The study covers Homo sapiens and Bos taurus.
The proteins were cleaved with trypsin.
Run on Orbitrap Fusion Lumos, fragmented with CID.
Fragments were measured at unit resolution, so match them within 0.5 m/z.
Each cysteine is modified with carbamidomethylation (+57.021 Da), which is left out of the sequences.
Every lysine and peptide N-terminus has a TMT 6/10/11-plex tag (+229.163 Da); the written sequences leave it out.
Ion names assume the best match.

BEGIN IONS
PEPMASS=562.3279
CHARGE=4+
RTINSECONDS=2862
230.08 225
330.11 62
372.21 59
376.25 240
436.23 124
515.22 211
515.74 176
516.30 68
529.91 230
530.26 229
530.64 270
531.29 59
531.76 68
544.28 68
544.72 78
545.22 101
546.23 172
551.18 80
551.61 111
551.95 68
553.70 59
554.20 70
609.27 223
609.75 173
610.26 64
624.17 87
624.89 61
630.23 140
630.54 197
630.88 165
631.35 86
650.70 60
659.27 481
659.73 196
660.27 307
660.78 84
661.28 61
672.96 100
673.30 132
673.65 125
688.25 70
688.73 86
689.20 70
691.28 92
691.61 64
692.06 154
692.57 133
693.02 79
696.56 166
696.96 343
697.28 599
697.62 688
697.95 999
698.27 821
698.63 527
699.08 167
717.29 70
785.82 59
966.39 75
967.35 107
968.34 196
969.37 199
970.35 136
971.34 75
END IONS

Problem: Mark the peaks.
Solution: 372.21: b3++, 376.25: y1, 436.23: b4++, 515.22: y7++, 530.26: b10+++, 544.28: y3-H2O, 545.22: y3-NH3 or b6++, 609.27: b7++, 659.27: y4, 659.73: y9++ or b8++, 688.73: y10++

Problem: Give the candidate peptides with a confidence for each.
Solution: {"GKVQGCETLRPGEK": 0.99}